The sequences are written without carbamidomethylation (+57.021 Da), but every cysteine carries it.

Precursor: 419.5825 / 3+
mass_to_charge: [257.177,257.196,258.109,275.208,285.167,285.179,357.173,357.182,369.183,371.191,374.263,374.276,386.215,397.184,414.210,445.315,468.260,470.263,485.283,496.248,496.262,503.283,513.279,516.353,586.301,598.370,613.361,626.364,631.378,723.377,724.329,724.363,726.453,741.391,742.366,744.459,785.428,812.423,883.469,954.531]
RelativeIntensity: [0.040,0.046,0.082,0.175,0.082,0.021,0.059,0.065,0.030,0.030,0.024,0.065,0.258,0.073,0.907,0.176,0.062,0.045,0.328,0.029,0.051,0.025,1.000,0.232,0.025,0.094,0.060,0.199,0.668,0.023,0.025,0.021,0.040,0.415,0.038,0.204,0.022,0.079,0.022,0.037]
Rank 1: RQEVLDAAVKK, confident, 99%
Mods: none
Calculated mass: 1255.7248 Da
Mass error: +0.7 ppm
Bonds covered: 8 of 10
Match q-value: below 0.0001
Order taken from the database: R1-Q2
Peak assignments: 257.196 (y2-H2O), 258.109 (internal-QE), 275.208 (y2), 285.167 (b2), 371.191 (internal-LDAA), 374.276 (y3), 386.215 (a3), 397.184 (b3-NH3), 414.210 (b3), 445.315 (y4), 470.263 (internal-QEVL), 485.283 (a4), 496.248 (b4-NH3), 513.279 (b4), 516.353 (y5), 598.370 (a5), 613.361 (y6-H2O), 626.364 (b5), 631.378 (y6), 723.377 (b6-H2O), 724.363 (b6-NH3), 726.453 (y7-H2O), 741.391 (b6), 744.459 (y7), 812.423 (b7), 883.469 (b8)

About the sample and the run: The sample analysed here came from Adineta vaga. Conditions of this sample: material: whole animal soluble protein extract. The enzyme used for digestion was trypsin. Run on timsTOF Pro.